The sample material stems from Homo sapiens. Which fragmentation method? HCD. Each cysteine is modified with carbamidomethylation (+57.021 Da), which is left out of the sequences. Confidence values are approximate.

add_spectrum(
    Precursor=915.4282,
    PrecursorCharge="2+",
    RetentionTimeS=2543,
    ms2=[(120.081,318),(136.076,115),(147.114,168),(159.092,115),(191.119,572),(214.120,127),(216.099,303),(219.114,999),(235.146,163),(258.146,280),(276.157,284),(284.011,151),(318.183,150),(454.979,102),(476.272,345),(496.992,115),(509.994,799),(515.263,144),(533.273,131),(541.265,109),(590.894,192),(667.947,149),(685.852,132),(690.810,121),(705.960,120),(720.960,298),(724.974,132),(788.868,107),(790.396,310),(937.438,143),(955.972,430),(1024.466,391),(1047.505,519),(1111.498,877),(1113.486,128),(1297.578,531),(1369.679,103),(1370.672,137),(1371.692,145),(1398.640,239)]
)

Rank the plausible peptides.
AFVNTWSSM[Oxidation]GQETVEK, probability 99%

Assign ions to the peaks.
- 219.11: b2
- 1111.50: y10
- 191.12: a2
- 1297.58: y11
- 1047.51: y10-CH4SO
- 1024.47: y9
- 476.27: y4
- 120.08: immonium F
- 790.40: y7
- 216.10: internal-NT
- 276.16: y2
- 258.15: y2-H2O
- 1398.64: y12
- 147.11: y1
- 318.18: b3
- 515.26: b5-H2O
- 937.44: y8
- 533.27: b5
- 214.12: internal-VN
- 690.81: y12-H2O++
- 159.09: immonium W

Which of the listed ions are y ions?
y1, y2, y4, y7, y8, y9, y10, y11 and y12.

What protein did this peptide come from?
COMM domain-containing protein 10 (COMMD10, Q9Y6G5), residues 108 to 123.

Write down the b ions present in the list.
b2, b3 and b5.

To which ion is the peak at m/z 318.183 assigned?
mz=318.183; ion=b3; description=the first 3 residues (AFV), charge 1+